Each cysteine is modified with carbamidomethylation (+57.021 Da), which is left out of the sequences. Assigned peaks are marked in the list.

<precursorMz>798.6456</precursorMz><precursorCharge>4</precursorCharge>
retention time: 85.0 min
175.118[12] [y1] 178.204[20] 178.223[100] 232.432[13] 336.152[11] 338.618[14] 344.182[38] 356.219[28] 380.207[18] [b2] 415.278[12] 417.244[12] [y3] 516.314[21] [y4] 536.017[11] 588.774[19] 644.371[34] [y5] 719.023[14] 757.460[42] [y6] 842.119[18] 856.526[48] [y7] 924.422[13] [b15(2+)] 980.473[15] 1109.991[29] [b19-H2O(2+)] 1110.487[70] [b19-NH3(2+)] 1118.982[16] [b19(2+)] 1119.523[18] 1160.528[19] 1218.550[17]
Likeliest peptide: HK(+114.04)YSPSDVFIGYHSDACASVVLQVIER
Est. probability: 90%
Mass error: +0.8 ppm
Share of listed intensity explained: 46%
Bonds covered: 9 of 26
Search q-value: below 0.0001
From protein: E3 ubiquitin-protein ligase RNF213 (RNF213, Q63HN8)
Taxon: Homo sapiens
Neutral mass: 3190.553 Da

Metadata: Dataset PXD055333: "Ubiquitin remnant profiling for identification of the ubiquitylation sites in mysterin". Taxonomy: Homo sapiens. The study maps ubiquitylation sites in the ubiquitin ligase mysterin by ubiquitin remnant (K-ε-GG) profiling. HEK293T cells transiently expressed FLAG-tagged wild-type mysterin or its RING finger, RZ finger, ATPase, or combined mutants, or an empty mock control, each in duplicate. Sample conditions: strain: HEK293T; material: cells; genotype: mysterin wild type overexpression; extract: K-ε-GG ubiquitin remnant peptide enrichment. enzyme=trypsin. Note that the data were acquired on Orbitrap Fusion Lumos with HCD fragmentation.